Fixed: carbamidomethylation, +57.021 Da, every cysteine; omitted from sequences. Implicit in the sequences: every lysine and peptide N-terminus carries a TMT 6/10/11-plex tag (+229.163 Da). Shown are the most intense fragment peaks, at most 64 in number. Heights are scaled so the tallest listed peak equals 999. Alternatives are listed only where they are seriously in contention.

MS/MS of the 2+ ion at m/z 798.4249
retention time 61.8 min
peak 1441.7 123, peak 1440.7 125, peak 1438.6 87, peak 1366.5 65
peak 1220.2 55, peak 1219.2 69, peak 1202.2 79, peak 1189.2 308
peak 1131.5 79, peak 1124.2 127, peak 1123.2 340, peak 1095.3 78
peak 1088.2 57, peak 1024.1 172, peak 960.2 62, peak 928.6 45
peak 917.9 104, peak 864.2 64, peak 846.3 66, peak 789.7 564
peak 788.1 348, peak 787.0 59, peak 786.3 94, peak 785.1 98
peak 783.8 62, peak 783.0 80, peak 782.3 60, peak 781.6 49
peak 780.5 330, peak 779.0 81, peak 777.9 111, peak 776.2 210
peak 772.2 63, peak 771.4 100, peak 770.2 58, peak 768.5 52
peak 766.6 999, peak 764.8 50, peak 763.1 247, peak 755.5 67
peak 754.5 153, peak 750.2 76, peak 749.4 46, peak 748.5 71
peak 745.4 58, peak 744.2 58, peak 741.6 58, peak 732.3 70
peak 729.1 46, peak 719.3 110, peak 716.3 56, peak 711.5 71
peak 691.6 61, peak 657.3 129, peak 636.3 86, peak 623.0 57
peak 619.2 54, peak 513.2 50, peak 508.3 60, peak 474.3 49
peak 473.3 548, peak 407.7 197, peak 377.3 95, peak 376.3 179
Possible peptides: {"FMQNNCVPK": "99%"}
Mods: only the fixed ones | Formula: C64[13C]8H116N16[15N]2O18S2 | Theoretical neutral mass: 1594.8365 Da | Mass error: -0.8 ppm | Explained intensity: 21% | Protein match: G2/mitotic-specific cyclin-B1 (CCNB1, P14635) | Residues: 233-241 | Protein's organism: Homo sapiens | Order taken from the database: N5-V7
Ions assigned:
* 376.3 = y1
* 377.3 = b1
* 473.3 = y2
* 474.3 = y2 13C
* 508.3 = b2
* 619.2 = b3-NH3
* 636.3 = b3
* 750.2 = b4
* 789.7 = precursor-H2O^2

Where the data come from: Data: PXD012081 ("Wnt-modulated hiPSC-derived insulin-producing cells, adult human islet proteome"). The sample is from Homo sapiens. Experimental condition: run type: fraction series; material: hiPSC-derived pancreatic endocrine cells and adult pancreatic islets (mixed in TMT pool); extract: basic pH reversed-phase peptide fraction. Proteins were digested with trypsin. Fragment spectra were generated by CID and measured on Orbitrap Fusion. The fragment scans are low resolution (about ±0.5 m/z).